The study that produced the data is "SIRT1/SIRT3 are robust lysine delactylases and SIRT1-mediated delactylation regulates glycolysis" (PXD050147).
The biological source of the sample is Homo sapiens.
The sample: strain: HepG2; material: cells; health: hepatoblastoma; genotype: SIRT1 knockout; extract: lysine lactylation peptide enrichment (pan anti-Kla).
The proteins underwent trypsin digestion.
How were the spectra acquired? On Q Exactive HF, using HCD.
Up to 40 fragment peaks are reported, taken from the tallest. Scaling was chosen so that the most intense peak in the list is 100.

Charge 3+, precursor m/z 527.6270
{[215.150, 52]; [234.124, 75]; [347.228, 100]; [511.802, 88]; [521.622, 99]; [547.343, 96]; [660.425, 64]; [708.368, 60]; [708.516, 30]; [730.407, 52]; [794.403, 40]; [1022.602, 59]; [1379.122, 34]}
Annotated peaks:
  347.228 y(2)
  521.622 precursor-H2O^3
  547.343 y(4)
  511.802 y(9)^2
  660.425 y(5)
  1022.602 y(9)
Sequence: EDSVKPGAHLTVK[Lactyl]K
Probability correct: 35%
Other candidates: none of these (prob. 65%)
Precursor neutral mass: 1579.859 Da